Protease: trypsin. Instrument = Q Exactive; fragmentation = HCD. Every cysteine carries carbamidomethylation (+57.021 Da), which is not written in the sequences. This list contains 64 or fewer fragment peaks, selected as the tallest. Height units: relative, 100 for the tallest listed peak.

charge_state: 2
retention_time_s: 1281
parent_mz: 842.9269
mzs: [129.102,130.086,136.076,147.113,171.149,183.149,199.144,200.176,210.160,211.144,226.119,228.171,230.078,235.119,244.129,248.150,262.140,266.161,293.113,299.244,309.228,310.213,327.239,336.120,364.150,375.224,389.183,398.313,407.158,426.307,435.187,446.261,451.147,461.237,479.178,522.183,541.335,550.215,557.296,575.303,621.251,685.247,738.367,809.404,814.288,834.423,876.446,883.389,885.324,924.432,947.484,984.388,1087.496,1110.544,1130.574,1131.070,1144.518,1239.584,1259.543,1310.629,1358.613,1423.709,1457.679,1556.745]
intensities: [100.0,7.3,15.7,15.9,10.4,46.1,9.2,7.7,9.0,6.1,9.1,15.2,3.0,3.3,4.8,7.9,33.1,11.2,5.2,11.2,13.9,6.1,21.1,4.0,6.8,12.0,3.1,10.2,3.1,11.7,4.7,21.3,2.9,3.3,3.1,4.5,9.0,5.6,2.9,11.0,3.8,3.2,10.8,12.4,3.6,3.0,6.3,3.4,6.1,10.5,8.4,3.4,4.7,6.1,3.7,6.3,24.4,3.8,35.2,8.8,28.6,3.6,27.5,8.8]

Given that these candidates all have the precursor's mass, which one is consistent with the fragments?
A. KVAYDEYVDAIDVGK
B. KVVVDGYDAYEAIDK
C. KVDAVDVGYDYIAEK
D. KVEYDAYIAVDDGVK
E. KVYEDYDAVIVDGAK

(B)

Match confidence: high, 99%
Interpreted peaks: y_1-H2O (129.102) | y_1-NH3 (130.086) | imm Y (136.076) | y_1 (147.113) | int VV-CO (171.149) | int VV (199.144) | a_2 (200.176) | b_2-H2O (210.160) | b_2-NH3 (211.144) | b_2 (228.171) | y_2-H2O (244.129) | y_2 (262.140) | int YE (293.113) | a_3 (299.244) | b_3-H2O (309.228) | b_3-NH3 (310.213) | b_3 (327.239) | int DGY (336.120) | int AYE (364.150) | y_3 (375.224) | a_4 (398.313) | int GYDA (407.158) | b_4 (426.307) | int VDGY (435.187) | y_4 (446.261) | int DGYD (451.147) | int DAYE (479.178) | b_5 (541.335) | y_5-H2O (557.296) | y_5 (575.303) | y_6 (738.367) | y_7 (809.404) | b_8 (876.446) | y_8 (924.432) | b_9 (947.484) | y_9 (1087.496) | b_10 (1110.544) | y_10 (1144.518) | b_11 (1239.584) | y_11 (1259.543) | b_12 (1310.629) | y_12 (1358.613) | b_13 (1423.709) | y_13 (1457.679) | y_14 (1556.745)